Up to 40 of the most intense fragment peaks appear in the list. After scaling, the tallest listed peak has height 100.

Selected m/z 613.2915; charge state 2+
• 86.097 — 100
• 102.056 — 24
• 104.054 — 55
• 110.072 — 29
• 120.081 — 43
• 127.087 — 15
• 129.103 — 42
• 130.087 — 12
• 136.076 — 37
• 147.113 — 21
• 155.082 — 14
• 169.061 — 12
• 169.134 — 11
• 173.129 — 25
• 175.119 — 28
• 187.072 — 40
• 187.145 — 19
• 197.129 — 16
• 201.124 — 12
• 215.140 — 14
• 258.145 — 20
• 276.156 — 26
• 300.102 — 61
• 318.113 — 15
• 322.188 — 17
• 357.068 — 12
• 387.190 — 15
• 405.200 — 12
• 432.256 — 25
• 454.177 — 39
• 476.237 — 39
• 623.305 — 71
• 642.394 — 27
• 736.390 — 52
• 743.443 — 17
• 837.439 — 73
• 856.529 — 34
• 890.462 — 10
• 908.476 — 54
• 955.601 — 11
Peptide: EGMATLFAEEK (prob. 99%)
Modifications: none
Molecular formula: C53H84N12O19S
Share of listed intensity explained: 70%
Cleavages seen: 9 of 10
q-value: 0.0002
Protein match: NAD-dependent epimerase (HWQ14_13025, A0A7H8UFA4)
Position in protein: 65-75
Taxon: Enterobacter cloacae
Neutral mass: 1224.568 Da
Order not fixed by the main ion series: E1-G2
Identified fragments: 86.097 [Imm-L/I], 102.056 [a1], 104.054 [Imm-M], 120.081 [Imm-F], 129.103 [y1-H2O], 130.087 [y1-NH3], 147.113 [y1], 169.061 [b2-H2O], 187.072 [b2], 187.145 [int. TL-CO], 197.129 [int. TL-H2O], 215.140 [int. TL], 258.145 [y2-H2O], 276.156 [y2], 300.102 [b3-H2O], 318.113 [b3], 387.190 [y3-H2O], 405.200 [y3], 476.237 [y4], 623.305 [y5], 736.390 [y6], 837.439 [y7], 890.462 [y8-H2O], 908.476 [y8]

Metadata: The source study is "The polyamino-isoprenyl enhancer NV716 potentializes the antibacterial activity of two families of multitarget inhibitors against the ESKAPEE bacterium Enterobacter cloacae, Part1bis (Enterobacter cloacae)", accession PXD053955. Organism of origin: Enterobacter cloacae. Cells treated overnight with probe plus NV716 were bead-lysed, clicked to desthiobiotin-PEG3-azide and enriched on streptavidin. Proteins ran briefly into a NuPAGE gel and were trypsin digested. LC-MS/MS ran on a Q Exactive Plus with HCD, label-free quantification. Recorded for this sample: strain: ATCC 23355; material: cell lysate; extract: streptavidin enrichment of click-labelled proteins. Proteolytic enzyme: trypsin. Measurements were performed with Q Exactive Plus as the instrument. The peak lists were processed by MaxQuant, which moves fragments of known charge to their 1+ m/z.